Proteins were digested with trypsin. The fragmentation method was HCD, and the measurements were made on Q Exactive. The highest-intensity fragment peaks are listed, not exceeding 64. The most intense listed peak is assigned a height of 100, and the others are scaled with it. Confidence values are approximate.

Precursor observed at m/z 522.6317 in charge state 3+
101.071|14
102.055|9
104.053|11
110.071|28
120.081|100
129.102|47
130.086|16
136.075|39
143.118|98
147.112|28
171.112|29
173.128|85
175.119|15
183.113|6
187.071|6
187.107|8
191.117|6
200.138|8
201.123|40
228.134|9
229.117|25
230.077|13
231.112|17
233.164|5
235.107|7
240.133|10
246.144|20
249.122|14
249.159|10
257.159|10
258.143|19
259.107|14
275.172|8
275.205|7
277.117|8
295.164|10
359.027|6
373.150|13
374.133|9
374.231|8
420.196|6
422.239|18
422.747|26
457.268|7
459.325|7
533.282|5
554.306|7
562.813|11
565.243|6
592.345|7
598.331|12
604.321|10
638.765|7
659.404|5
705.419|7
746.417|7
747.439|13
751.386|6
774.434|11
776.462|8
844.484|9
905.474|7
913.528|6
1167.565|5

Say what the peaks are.
147.11: y1 | 275.17: y2 | 592.35: y5 | 705.42: y6 | 776.46: y7 | 913.53: y8 | 457.27: y8(2+) | 562.81: y10(2+) | 598.33: y11(2+) | 171.11: b2 | 258.14: b3 | 129.10: y1-H2O | 130.09: y1-NH3 | 257.16: y2-H2O | 554.31: y10-NH3(2+) | 240.13: b3-H2O | 143.12: a2 | 420.20: int(APNH) | 533.28: int(PNHAI) | 604.32: int(PNHAIA) | 101.07: immonium Q | 110.07: immonium H | 120.08: immonium F

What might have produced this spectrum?
AVSIAPNHAIAFVQK
Assignment confidence: firm

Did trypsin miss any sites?
No missed sites.

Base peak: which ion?
The peak at m/z 120.081 comes from immonium F, that is, the immonium ion of phenylalanine.

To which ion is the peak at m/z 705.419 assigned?
Assignment for m/z 705.419: y6, i.e. the last 6 residues (IAFVQK), charge 1+.

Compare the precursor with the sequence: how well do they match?
That is an error of +0.5 ppm, since the calculated m/z is 522.6315.